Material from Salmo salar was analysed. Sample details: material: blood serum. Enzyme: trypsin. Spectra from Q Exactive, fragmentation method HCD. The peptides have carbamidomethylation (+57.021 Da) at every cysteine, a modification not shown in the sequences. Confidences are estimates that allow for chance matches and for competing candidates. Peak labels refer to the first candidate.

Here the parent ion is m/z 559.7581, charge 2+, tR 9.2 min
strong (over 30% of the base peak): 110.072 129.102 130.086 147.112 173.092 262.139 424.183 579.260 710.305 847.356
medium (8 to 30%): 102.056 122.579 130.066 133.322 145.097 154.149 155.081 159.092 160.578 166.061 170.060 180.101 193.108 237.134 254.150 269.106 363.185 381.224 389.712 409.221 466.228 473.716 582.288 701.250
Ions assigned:
102.056: imm E
110.072: imm H
129.102: y1-18
130.086: y1-17
145.097: a2
147.112: y1
155.081: b2-18
173.092: b2
237.134: internal-VH
254.150: b3-18
262.139: y2
269.106: internal-HM
363.185: y3
381.224: a4
409.221: b4
424.183: y7^2
473.716: y8^2
579.260: y5
710.305: y6
847.356: y7
Suggested sequence: ATVHMSETDK
Probability correct: 0.99
Formula: C45H75N13O18S
Theoretical neutral mass: 1117.5074 Da
Precursor error: -5.1 ppm
Intensity explained: 81%
Bonds covered: 7 of 9
Organism: Salmo salar
Measured neutral mass: 1117.502 Da
Stretches of unproven order: A1-T2, S6-E7